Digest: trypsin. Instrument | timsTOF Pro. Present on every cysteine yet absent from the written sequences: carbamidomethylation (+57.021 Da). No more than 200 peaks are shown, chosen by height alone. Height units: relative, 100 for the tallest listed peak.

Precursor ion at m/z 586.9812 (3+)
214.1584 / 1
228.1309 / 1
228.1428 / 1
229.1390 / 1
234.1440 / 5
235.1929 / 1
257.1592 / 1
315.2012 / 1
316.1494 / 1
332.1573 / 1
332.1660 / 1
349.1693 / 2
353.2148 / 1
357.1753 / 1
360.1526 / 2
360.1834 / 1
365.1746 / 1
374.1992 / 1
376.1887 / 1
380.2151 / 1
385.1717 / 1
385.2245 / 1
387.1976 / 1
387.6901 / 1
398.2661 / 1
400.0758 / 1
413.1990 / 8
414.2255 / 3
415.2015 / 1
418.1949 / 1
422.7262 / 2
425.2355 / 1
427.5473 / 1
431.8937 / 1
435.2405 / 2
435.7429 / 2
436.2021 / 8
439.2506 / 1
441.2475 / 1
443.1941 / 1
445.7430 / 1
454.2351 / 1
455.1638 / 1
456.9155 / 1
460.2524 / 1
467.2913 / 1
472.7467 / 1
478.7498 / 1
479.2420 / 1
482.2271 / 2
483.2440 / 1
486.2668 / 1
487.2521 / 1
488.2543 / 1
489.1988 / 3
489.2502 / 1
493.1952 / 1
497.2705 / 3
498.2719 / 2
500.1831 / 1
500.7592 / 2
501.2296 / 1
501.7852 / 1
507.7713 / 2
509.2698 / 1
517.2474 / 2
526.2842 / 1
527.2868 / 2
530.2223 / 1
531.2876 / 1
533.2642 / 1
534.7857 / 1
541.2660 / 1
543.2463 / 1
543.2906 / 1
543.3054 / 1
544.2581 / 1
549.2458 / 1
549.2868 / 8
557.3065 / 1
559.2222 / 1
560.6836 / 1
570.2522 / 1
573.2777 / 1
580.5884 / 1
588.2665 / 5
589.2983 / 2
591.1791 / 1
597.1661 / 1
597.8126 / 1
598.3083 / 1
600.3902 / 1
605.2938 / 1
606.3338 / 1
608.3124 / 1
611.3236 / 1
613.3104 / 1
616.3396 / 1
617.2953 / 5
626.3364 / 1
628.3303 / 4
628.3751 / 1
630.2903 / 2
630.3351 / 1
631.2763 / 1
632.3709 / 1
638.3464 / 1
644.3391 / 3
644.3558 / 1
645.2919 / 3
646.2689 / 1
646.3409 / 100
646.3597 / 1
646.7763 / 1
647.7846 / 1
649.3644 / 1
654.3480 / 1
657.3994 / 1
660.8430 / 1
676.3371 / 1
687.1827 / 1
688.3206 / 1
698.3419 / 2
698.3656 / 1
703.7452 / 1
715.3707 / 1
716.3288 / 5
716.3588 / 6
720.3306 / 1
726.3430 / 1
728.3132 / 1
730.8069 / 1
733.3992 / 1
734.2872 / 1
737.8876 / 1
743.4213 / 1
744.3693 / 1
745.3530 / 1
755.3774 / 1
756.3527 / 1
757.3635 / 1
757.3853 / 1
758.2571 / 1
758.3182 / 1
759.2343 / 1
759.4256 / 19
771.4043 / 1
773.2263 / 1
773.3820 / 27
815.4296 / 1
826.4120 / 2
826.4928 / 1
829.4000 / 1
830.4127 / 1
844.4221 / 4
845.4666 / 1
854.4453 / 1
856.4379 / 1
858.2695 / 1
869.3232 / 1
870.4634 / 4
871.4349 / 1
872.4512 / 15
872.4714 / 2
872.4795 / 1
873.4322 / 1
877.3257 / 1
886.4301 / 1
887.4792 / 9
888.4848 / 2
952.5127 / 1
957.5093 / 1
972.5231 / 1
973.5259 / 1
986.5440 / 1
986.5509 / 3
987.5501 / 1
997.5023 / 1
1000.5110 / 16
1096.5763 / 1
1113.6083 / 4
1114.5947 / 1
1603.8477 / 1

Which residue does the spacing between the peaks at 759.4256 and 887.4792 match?
The spacing of 128.0536 matches glutamine (Q), whose residue mass is 128.0586.

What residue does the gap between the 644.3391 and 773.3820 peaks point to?
The gap amounts to 129.0429; the matching residue is glutamate (E) at residue mass 129.0426.

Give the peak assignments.
234.1440 (y2) | 349.1693 (y3) | 436.2021 (y4) | 549.2868 (y5) | 646.3409 (y6) | 759.4256 (y7) | 380.2151 (y7 2+) | 887.4792 (y8) | 986.5509 (y9) | 497.2705 (b5) | 644.3391 (b6) | 773.3820 (b7) | 387.1976 (b7 2+) | 872.4512 (b8) | 1000.5110 (b9) | 500.7592 (b9 2+) | 1113.6083 (b10) | 557.3065 (b10 2+) | 418.1949 (y4-H2O) | 628.3303 (y6-H2O) | 870.4634 (y8-NH3) | 435.2405 (y8-H2O 2+) | 626.3364 (b6-H2O) | 755.3774 (b7-H2O) | 756.3527 (b7-NH3) | 854.4453 (b8-H2O) | 1096.5763 (b10-NH3) | 316.1494 (int. LSD) | 357.1753 (int. EVQ) | 360.1526 (int. PDF) | 376.1887 (int. FEV) | 489.1988 (int. PDFE) | 588.2665 (int. PDFEV) | 716.3288 (int. PDFEVQ) | 435.7429 (y8-H2O 2+ 13C) | 498.2719 (b5 13C) | 888.4848 (y8 13C) | 987.5501 (y9 13C)

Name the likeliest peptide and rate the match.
{"GVKPDFEVQIPLSDSK": 0.99}

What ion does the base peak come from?
The ion at m/z 646.3409 is y6, corresponding to the last 6 residues (PLSDSK), charge 1+.

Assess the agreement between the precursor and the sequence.
Error in ppm: +1.0 (calculated m/z 586.9806).